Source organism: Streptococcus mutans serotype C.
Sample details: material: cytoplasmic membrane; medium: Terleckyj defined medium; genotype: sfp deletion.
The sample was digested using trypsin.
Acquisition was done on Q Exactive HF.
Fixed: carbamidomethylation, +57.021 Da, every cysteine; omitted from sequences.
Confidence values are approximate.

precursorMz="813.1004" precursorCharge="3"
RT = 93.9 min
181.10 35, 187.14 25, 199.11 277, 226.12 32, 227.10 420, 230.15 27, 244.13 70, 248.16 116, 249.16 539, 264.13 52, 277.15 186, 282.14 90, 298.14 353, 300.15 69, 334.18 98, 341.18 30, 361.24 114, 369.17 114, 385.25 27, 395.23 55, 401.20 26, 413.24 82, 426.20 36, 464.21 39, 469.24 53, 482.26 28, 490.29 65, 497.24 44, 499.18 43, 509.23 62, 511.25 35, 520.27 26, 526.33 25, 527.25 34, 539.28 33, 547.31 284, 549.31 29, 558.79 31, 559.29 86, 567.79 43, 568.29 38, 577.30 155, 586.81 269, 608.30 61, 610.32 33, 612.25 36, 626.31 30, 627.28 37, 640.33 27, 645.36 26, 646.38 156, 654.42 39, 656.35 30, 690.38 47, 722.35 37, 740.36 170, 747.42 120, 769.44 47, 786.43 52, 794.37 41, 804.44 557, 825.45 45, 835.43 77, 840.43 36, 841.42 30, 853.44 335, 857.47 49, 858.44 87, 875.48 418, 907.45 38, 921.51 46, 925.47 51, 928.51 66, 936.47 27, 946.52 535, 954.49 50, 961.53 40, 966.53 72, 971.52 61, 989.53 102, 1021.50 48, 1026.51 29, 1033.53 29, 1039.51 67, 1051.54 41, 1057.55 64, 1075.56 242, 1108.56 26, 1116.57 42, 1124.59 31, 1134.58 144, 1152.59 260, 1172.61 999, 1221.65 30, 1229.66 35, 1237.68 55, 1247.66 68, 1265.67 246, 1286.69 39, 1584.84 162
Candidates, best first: {"IYGYDKLPTTLPEAAGTVGELTK": "secure"}
Theoretical neutral mass: 2436.2788 Da
Error: +0.2 ppm
Cleavages seen: 18 of 22
From protein: Phenylalanine--tRNA ligase beta subunit (pheT, Q8CWX2)
Position in protein: 473-495
Organism: Streptococcus mutans
Residues the ladder does not order: I1-Y2, D5-K6, P8-T9, T22-K23
Matched peaks:
* 181.10 = internal PT-H2O
* 199.11 = internal PT
* 227.10 = internal PE
* 230.15 = y2-H2O
* 244.13 = internal DK
* 248.16 = y2
* 249.16 = a2
* 277.15 = b2
* 282.14 = internal PTT-H2O
* 298.14 = internal PEA
* 300.15 = internal PTT
* 334.18 = b3
* 361.24 = y3
* 369.17 = internal PEAA
* 401.20 = internal GELT
* 413.24 = internal LPTT
* 426.20 = internal PEAAG
* 464.21 = internal GYDK
* 469.24 = a4
* 490.29 = y4
* 497.24 = b4
* 499.18 = internal YGYD
* 527.25 = internal PEAAGT
* 547.31 = y5
* 567.79 = b10-H2O 2+
* 568.29 = b10-NH3 2+
* 586.81 = y12 2+
* 646.38 = y6
* 722.35 = b6-H2O
* 740.36 = b6
* 747.42 = y7
* 786.43 = y8-H2O
* 804.44 = y8
* 825.45 = a7
* 835.43 = b7-H2O
* 853.44 = b7
* 857.47 = y9-H2O
* 875.48 = y9
* 928.51 = y10-H2O
* 946.52 = y10
* 1033.53 = b9-H2O
* 1051.54 = b9
* 1057.55 = y11-H2O
* 1075.56 = y11
* 1124.59 = a10
* 1134.58 = b10-H2O
* 1152.59 = b10
* 1172.61 = y12
* 1237.68 = a11
* 1247.66 = b11-H2O
* 1265.67 = b11
* 1584.84 = y16